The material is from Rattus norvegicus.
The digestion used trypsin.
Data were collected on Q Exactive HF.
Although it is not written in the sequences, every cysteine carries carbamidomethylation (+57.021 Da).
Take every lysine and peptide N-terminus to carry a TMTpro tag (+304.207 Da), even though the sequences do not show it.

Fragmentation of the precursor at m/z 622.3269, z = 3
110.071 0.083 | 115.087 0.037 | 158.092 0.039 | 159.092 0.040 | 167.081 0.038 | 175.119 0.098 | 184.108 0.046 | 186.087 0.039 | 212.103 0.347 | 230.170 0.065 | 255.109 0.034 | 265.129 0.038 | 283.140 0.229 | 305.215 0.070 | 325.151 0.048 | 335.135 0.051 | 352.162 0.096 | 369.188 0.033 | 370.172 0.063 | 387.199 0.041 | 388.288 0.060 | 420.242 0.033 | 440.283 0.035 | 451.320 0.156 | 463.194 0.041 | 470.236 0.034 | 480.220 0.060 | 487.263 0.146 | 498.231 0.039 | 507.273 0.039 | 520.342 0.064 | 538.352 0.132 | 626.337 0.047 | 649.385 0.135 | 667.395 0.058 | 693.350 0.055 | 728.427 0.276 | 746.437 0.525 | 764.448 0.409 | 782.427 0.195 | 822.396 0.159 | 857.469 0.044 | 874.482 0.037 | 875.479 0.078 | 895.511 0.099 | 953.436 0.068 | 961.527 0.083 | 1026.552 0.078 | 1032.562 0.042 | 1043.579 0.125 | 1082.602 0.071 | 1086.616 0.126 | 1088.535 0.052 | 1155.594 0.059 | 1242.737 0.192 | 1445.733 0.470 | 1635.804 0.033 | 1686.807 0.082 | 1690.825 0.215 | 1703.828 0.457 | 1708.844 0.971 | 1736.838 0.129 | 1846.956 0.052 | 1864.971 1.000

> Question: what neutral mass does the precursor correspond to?
1863.959 Da, obtained as 3 × (m/z − 1.00728).

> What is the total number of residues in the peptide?
14 residues in total.

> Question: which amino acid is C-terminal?
Arginine (R).

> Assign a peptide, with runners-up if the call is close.
DSWEMLGVRPGASR
Reliability: 0.99

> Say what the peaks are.
mz,ion
158.09,y1-17
159.09,imm. W
175.12,y1
305.22,cleaved tag
420.24,b1
470.24,y5-17
487.26,y5
507.27,b2
626.34,y6-17
693.35,b3
782.43,y8-17
822.40,b4
895.51,y9-17
953.44,b5
1026.55,y10-17
1043.58,y10
1155.59,y11-17
1445.73,y13
1864.97,precursor

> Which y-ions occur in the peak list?
y1, y5, y10 and y13.